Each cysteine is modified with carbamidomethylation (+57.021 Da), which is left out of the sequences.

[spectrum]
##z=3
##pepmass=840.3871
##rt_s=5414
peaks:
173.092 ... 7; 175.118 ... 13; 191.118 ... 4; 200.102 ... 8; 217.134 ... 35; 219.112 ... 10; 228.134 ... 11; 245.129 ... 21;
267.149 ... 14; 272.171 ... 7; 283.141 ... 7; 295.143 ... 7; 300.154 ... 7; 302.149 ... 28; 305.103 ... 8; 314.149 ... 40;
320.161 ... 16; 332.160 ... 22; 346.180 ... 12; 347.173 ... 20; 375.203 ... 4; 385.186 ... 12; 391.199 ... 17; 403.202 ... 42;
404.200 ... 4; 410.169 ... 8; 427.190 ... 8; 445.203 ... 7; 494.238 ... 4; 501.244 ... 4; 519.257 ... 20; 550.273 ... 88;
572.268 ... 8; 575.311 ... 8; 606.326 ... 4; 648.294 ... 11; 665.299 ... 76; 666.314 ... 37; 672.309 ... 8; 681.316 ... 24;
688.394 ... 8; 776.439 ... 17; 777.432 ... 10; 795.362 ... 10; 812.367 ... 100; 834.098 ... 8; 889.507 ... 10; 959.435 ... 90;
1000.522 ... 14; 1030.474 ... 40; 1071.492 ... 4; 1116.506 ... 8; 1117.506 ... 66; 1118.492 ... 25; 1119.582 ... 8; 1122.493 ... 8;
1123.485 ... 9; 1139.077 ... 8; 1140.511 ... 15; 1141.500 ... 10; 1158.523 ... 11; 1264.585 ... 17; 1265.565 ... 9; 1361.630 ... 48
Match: ATFAQFFGNSSPFSAFFDFGGNR (near certain)
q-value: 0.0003; Residues the ladder does not order: A1-T2, F7-S10, G21-N22
Annotation:
  173.092 b2
  175.118 y1
  191.118 internal FA-CO
  200.102 internal AQ
  217.134 internal PF-CO
  219.112 internal FA
  245.129 internal PF
  267.149 internal FF-CO
  295.143 internal FF
  302.149 b3-H2O
  314.149 internal SPF-H2O
  320.161 b3
  332.160 internal SPF
  346.180 y3
  347.173 internal FAQ
  391.199 b4
  403.202 y4
  410.169 internal FFD
  494.238 internal FAQF
  501.244 b5-H2O
  519.257 b5
  550.273 y5
  665.299 y6
  666.314 b6
  672.309 y12-H2O²⁺
  681.316 y12²⁺
  812.367 y7
  959.435 y8
  1030.474 y9
  1071.492 b10
  1117.506 y10
  1140.511 b11-H2O
  1141.500 b11-NH3
  1158.523 b11
  1264.585 y11
  1361.630 y12

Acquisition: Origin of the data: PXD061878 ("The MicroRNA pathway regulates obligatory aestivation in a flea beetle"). Species: Psylliodes chrysocephalus. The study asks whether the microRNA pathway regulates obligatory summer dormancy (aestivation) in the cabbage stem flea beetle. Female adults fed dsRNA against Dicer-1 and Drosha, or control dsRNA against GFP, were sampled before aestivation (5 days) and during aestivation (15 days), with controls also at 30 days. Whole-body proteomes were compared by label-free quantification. Sample details: material: whole body, adult females (pool of 4). Digestion enzyme: trypsin. The spectra come from Q Exactive, and fragmentation was by HCD.